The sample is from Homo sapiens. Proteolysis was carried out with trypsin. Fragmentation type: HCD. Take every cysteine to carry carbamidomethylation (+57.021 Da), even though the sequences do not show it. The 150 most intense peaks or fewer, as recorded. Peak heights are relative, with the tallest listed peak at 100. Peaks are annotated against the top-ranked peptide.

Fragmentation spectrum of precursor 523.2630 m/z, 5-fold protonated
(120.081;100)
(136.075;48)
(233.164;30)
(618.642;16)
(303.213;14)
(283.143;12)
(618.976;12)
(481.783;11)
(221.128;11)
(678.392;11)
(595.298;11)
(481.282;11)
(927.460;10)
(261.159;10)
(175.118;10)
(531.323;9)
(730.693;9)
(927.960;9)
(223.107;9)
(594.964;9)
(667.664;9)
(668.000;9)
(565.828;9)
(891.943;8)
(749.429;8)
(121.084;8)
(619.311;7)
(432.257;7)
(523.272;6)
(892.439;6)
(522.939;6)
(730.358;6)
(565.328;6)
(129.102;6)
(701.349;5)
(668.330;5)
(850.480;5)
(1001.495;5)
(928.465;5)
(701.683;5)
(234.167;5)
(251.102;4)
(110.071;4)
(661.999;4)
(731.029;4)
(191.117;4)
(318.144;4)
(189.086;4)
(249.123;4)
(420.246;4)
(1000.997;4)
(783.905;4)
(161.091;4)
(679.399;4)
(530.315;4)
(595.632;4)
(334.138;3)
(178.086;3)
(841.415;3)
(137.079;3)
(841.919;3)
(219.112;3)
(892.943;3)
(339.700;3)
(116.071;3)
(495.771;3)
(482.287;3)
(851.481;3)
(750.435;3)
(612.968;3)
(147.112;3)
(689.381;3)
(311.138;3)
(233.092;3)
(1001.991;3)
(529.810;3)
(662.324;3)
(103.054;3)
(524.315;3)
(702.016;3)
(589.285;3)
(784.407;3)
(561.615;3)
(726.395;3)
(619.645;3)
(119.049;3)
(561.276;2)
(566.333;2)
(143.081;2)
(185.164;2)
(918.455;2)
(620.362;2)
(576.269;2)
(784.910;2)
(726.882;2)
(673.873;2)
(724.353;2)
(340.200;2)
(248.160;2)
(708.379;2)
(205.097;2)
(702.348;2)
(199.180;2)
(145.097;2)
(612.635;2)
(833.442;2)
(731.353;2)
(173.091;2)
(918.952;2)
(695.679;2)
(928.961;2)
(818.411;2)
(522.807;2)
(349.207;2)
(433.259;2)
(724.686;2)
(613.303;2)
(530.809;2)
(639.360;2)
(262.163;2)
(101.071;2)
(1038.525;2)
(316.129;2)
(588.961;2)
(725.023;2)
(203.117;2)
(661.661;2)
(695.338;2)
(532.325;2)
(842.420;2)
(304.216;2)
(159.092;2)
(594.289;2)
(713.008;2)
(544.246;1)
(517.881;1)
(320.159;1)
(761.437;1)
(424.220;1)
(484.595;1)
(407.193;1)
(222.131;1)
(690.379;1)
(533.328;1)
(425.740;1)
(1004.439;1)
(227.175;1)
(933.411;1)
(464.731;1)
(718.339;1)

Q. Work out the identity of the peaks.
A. 175.12 (y1); 303.21 (y2); 432.26 (y3); 531.32 (y4); 678.39 (y5); 339.70 (y5++); 749.43 (y6); 850.48 (y7); 425.74 (y7++); 726.40 (y12++); 484.60 (y12+++); 783.91 (y13++); 841.42 (y14++); 561.28 (y14+++); 891.94 (y15++); 594.96 (y15+++); 927.46 (y16++); 618.64 (y16+++); 1001.00 (y17++); 667.66 (y17+++); 701.35 (y18+++); 730.36 (y19+++); 261.16 (b2); 424.22 (b3); 833.44 (y7-NH3); 918.46 (y16-H2O++); 594.29 (b5-H2O); 233.16 (a2); 145.10 (int(AT-CO)); 161.09 (int(ST-CO)); 173.09 (int(AT)); 189.09 (int(ST)); 191.12 (int(FA-CO)); 219.11 (int(FA)); 221.13 (int(TF-CO)); 223.11 (int(YS-CO)); 233.09 (int(YS-H2O)); 249.12 (int(TF)); 251.10 (int(YS)); 283.14 (int(FY-CO)); 311.14 (int(FY)); 320.16 (int(TFA)); 407.19 (int(STFA)); 120.08 (imm(F)); 136.08 (imm(Y)); 121.08 (imm(F) iso1); 137.08 (imm(Y) iso1); 222.13 (int(TF-CO) iso1); 234.17 (a2 iso1); 262.16 (b2 iso1); 304.22 (y2 iso1); 340.20 (y5++ iso1); 433.26 (y3 iso1); 532.33 (y4 iso1); 561.62 (y14+++ iso1); 595.30 (y15+++ iso1); 595.63 (y15+++ iso2); 618.98 (y16+++ iso1); 619.31 (y16+++ iso2); 619.65 (y16+++ iso3); 668.00 (y17+++ iso1); 668.33 (y17+++ iso2); 679.40 (y5 iso1); 701.68 (y18+++ iso1); 702.02 (y18+++ iso2); 702.35 (y18+++ iso3); 730.69 (y19+++ iso1); 731.03 (y19+++ iso2); 750.44 (y6 iso1); 784.41 (y13++ iso1); 784.91 (y13++ iso2); 841.92 (y14++ iso1); 842.42 (y14++ iso2); 851.48 (y7 iso1); 892.44 (y15++ iso1); 892.94 (y15++ iso2); 918.95 (y16-H2O++ iso1); 927.96 (y16++ iso1); 928.47 (y16++ iso2); 928.96 (y16++ iso3); 1001.50 (y17++ iso1); 1001.99 (y17++ iso2)

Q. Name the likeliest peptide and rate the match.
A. LFYSTFATDDRKEGMTAFVEKR, probability 0.99